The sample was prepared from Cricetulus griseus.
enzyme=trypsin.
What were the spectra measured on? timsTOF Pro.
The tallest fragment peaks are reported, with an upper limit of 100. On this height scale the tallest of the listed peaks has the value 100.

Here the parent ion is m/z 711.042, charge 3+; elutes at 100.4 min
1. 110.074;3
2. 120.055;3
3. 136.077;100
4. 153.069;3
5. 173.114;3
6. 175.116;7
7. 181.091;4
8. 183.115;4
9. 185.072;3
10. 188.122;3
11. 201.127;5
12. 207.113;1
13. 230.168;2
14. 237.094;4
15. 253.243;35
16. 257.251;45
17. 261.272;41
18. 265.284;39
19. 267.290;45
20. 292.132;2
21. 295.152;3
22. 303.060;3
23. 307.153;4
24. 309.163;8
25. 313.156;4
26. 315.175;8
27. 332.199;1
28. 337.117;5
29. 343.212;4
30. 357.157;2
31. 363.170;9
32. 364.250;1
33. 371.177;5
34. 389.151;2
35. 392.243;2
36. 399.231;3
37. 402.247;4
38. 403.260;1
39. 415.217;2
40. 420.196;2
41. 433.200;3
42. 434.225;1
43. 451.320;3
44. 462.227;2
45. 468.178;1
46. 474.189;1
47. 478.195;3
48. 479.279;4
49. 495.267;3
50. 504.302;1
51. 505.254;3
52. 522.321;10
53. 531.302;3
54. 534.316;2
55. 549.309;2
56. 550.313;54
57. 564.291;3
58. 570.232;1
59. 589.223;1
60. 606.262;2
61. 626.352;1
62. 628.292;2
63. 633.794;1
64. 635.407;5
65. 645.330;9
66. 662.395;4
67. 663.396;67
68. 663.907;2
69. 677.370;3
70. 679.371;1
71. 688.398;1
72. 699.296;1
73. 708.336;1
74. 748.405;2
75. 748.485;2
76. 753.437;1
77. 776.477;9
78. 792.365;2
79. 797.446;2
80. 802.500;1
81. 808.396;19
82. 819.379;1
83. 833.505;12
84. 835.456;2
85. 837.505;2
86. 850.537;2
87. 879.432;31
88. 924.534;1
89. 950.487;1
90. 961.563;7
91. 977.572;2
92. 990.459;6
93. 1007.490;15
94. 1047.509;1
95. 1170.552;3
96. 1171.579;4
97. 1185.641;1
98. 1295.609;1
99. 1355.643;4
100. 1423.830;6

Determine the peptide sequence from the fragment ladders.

The precursor's neutral mass is 2130.104 Da, given m/z 711.042 and charge 3+.

y ions in order from the C-terminus, measured from water plus a proton (19.018):
y1 175.116: +156.098 = R
y3 402.247: +227.131 = a gap, perhaps A + R, or L/I + N, or Q + V
y5 645.330: +243.083 = a gap, perhaps D + Q, or E + N, or G + W
y6 808.396: +163.066 = Y
y7 879.432: +71.036 = A
y8 1007.490: +128.058 = Q
y9 1170.552: +163.062 = Y
y11 1355.643: +185.091 = a gap, perhaps A + N, or G + Q
How far from the last y ion to MH+? 775.47 = a gap (residues unknown)

b ladder from the N-terminus, baseline proton = 1.007:
b1 392.243: +391.236 = S with the terminal +304.21
b2 479.279: +87.036 = S
b3 550.313: +71.034 = A
b4 663.396: +113.083 = L/I
b5 776.477: +113.081 = L/I
b6 833.505: +57.028 = G
b7 961.563: +128.058 = Q

That gives (+304.21)-SSALLGQYQAY(243.083 Da)(227.131 Da)R; these steps do not settle the rest. L stands for leucine or isoleucine, which have the same mass.

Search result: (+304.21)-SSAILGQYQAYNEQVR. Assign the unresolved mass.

The gap of 243.083 is NE, calculated 243.086.
The gap of 227.131 is QV, calculated 227.127.
Its calculated mass is 2130.103 Da, and the precursor gives 2130.104.

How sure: secure
Annotation: 136.077 [Y immonium] | 175.116 [y1] | 364.250 [a1] | 392.243 [b1] | 402.247 [y3] | 478.195 [AYNE internal] | 479.279 [b2] | 522.321 [a3] | 550.313 [b3] | 635.407 [a4] | 645.330 [y5] | 663.396 [b4] | 748.485 [a5] | 776.477 [b5] | 808.396 [y6] | 833.505 [b6] | 879.432 [y7] | 961.563 [b7] | 990.459 [y8-NH3] | 1007.490 [y8] | 1170.552 [y9] | 1355.643 [y11]